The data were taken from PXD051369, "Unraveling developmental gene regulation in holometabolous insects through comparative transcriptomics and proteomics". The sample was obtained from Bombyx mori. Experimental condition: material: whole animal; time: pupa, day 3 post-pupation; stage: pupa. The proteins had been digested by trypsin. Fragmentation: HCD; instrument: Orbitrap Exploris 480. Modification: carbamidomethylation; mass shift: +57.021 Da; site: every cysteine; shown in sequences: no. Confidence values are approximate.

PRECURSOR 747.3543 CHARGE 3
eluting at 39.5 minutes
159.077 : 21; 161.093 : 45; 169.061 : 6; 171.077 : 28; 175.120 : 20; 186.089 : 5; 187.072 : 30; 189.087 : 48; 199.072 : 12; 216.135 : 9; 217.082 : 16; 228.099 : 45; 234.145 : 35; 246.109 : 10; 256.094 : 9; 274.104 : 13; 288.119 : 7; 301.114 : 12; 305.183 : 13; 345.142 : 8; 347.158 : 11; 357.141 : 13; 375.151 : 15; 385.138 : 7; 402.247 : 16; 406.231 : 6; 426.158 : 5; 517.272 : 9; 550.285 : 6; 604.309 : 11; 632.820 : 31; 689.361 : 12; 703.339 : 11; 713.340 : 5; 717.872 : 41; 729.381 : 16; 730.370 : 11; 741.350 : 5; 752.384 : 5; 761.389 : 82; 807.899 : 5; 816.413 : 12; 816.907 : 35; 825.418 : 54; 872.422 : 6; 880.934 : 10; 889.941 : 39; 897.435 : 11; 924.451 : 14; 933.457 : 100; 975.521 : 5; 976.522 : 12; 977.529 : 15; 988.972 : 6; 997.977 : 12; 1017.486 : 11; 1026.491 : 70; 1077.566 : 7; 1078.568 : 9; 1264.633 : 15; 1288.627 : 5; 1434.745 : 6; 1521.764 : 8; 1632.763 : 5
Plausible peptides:
* STGESEQSGLGGPRPSYGSTASK | 0.99
Precursor error: +2.6 ppm; Explained intensity: 84%; Bond coverage: 15 of 22; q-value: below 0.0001; Species: Bombyx mori
Peaks accounted for: 234.145 -> y2, 305.183 -> y3, 406.231 -> y4, 550.285 -> y6, 897.435 -> y9, 604.309 -> y12++, 1264.633 -> y13, 632.820 -> y13++, 689.361 -> y14++, 1434.745 -> y15, 717.872 -> y15++, 1521.764 -> y16, 761.389 -> y16++, 825.418 -> y17++, 889.941 -> y18++, 933.457 -> y19++, 997.977 -> y20++, 1026.491 -> y21++, 189.087 -> b2, 246.109 -> b3, 375.151 -> b4, 216.135 -> y2-H2O, 752.384 -> y16-H2O++, 816.413 -> y17-H2O++, 816.907 -> y17-NH3++, 880.934 -> y18-H2O++, 924.451 -> y19-H2O++, 988.972 -> y20-H2O++, 1017.486 -> y21-H2O++, 171.077 -> b2-H2O, 228.099 -> b3-H2O, 357.141 -> b4-H2O, 161.093 -> a2, 347.158 -> a4, 741.350 -> precursor-H2O+++, 159.077 -> int. TG, 169.061 -> int. GE-H2O, 187.072 -> int. GE, 199.072 -> int. ES-H2O, 217.082 -> int. ES, 256.094 -> int. GES-H2O, 274.104 -> int. GES, 288.119 -> int. TGE, 345.142 -> int. SEQ